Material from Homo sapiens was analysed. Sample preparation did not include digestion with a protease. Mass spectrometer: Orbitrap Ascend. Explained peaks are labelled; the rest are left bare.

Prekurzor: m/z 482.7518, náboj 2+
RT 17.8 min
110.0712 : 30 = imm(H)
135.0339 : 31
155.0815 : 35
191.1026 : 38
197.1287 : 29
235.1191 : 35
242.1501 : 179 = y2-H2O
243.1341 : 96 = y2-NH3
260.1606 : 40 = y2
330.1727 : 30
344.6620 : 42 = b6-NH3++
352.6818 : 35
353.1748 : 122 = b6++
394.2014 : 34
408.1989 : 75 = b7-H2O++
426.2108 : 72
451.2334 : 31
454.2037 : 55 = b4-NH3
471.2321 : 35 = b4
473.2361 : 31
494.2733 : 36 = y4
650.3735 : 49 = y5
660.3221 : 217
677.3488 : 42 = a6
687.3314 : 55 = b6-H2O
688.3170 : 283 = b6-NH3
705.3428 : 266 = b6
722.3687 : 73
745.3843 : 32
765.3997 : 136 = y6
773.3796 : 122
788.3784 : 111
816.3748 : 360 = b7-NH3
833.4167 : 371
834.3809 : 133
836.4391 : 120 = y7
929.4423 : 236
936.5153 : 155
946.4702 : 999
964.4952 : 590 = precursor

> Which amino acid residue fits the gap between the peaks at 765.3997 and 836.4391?
A difference of 71.0394 is observed; it matches alanine (A), residue mass 71.0371.

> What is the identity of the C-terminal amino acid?
The residue is leucine or isoleucine (L/I).

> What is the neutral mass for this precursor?
963.489 Da, which is the difference m/z − 1.00728 multiplied by 2.

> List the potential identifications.
QADRPHQL (secure)

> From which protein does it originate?
Splicing factor 3B subunit 4 (SF3B4, Q15427), residues 203 to 210.